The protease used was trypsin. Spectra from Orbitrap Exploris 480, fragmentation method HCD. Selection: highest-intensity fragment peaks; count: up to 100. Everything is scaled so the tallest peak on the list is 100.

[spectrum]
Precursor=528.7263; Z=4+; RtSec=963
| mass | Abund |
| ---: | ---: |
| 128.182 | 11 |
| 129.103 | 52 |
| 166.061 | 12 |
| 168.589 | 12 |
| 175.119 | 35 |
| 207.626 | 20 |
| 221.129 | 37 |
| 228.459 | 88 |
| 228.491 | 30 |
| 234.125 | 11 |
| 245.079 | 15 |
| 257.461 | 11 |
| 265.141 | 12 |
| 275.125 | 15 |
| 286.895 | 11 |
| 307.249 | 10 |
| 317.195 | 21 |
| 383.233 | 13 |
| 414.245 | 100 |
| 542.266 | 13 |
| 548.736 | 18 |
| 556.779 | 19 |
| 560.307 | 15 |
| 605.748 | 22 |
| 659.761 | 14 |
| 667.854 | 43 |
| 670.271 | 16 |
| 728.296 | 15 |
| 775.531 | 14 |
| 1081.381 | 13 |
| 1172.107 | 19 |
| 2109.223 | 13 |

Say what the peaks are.
y1 +R: 175.119
y3 +AA: 317.195
y4 +P: 414.245
y4^2: 207.626
y5^2 +D: 265.141
b2 +HH: 275.125
b8^2: 548.736
b9^2 +N: 605.748
b10^2 +E: 670.271

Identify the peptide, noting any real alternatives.
HHEM(ox)PREYNEDEDPAAR (prob. 99%)

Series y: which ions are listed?
y1, y3, y4 and y5.

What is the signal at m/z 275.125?
mz=275.125; ion=b2; description=the first 2 residues (HH), charge 1+

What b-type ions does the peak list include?
b2, b8, b9 and b10.

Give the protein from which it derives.
Protein Red (IK, Q13123), residues 57 to 73.